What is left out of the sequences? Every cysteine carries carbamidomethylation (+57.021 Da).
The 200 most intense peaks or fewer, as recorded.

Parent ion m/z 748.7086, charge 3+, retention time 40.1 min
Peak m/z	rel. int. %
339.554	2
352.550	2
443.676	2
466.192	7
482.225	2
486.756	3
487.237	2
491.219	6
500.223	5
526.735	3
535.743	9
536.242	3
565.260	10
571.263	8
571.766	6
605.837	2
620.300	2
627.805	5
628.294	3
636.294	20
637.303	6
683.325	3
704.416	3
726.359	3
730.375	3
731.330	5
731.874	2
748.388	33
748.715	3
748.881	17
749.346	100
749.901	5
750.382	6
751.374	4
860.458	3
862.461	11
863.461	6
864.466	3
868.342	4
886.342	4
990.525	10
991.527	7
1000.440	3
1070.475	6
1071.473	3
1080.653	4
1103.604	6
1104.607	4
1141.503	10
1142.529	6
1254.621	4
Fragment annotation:
466.192	y3+
565.260	y4+
636.294	y5+
862.461	y7+
990.525	y8+
1103.604	y9+
886.342	b9+
443.676	b9++
500.223	b10++
1070.475	b11+
535.743	b11++
1141.503	b12+
571.263	b12++
1254.621	b13+
627.805	b13++
868.342	b9-H2O+
491.219	b10-H2O++
526.735	b11-H2O++
683.325	b14-NH3++
536.242	b11++ isotope
571.766	b12++ isotope
637.303	y5+ isotope
863.461	y7+ isotope
864.466	y7+ 2nd isotope
991.527	y8+ isotope
1071.473	b11+ isotope
1104.607	y9+ isotope
Plausible peptides:
#1 DHTTTGDGTLAALQLLAVMCR, probability 0.90
Modified residues: only the fixed ones
Calculated mass: 2243.1038 Da
Backbone bonds with an ion: 9 of 20
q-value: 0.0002
Species: Myxococcus xanthus
Cleavage: one end was not made by the enzyme

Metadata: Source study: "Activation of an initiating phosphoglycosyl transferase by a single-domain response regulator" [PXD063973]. Sample: Myxococcus xanthus DK 1622. Recorded for this sample: strain: DK1622 background; material: cells. Digestion protease: trypsin. Instrument: Orbitrap Exploris 480, HCD.